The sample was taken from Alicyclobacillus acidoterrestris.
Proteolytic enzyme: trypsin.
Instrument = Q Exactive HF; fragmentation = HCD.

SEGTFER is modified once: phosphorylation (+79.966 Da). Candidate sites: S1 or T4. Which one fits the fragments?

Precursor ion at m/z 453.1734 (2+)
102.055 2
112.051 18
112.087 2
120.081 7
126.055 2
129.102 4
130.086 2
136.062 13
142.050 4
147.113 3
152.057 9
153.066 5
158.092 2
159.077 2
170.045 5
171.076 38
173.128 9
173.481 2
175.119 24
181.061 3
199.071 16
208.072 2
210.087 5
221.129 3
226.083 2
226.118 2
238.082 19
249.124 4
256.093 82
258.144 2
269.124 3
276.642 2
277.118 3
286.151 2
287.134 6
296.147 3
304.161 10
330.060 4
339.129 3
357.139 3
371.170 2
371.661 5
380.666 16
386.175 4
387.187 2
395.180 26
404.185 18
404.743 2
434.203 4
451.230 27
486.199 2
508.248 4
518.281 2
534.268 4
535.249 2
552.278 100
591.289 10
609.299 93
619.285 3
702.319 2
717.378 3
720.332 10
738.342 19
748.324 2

The ions y_4 at 552.278, y_5 at 609.299 and y_6 at 738.342 fit S1 and not T4. S1 is the modified position, so the peptide reads S(+79.97)EGTFER.

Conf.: near certain
Explained peaks: 175.119 [y_1], 304.161 [y_2], 451.230 [y_3], 552.278 [y_4], 276.642 [y_4^2], 609.299 [y_5], 738.342 [y_6], 158.092 [y_1-NH3], 286.151 [y_2-H2O], 287.134 [y_2-NH3], 434.203 [y_3-NH3], 534.268 [y_4-H2O], 535.249 [y_4-NH3], 591.289 [y_5-H2O], 296.147 [y_5-H2O^2], 720.332 [y_6-H2O], 199.071 [b_2-H3PO4], 256.093 [b_3-H3PO4], 357.139 [b_4-H3PO4], 404.185 [precursor-H3PO4^2], 159.077 [internal-GT], 221.129 [internal-TF-CO], 249.124 [internal-TF], 277.118 [internal-FE], 102.055 [imm. E], 112.087 [imm. R-NH3], 120.081 [imm. F]